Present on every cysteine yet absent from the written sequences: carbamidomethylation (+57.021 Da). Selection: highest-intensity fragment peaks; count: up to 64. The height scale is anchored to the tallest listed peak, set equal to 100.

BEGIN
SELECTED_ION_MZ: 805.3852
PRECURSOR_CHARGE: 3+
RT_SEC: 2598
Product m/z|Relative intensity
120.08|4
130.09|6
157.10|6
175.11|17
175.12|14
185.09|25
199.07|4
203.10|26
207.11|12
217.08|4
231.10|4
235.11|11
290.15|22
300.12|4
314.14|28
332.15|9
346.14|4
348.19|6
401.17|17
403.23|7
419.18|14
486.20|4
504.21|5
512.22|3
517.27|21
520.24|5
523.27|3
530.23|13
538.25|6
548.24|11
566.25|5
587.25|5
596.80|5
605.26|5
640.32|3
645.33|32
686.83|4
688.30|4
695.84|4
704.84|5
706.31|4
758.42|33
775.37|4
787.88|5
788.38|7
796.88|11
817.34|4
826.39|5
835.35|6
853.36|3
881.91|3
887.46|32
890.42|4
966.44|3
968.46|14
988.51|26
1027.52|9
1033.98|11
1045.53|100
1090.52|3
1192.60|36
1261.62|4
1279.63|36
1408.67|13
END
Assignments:
- 175.12: y1
- 207.11: a2
- 235.11: b2
- 348.19: b3
- 523.27: y4
- 826.39: y15^2
- 881.91: y16-NH3^2
- 890.42: y16^2
- 968.46: y18^2
- 1033.98: y19^2
- 1090.52: y20^2
Likeliest peptide: AYIMGVQTGLNAAKEDNDAYNR
Posterior probability: 90%
Mods: none; Formula: C102H160N30O36S; Monoisotopic mass: 2413.1332 Da; Bond coverage: 7 of 21; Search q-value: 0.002; Observed mass: 2413.134 Da; Order not fixed by the main ion series: A1-Y2, G5-V6, T8-D18, A19-N21

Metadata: Sample details: organism: mouse cecal microbiota; treatment: 100% U-13C glucose labelling; medium: deoxygenated M9 medium with 0.3 g/L sodium thioglycolate; setting: anaerobic incubation. Digestion was done with trypsin. Recorded with HCD fragmentation (instrument: Orbitrap Fusion Lumos).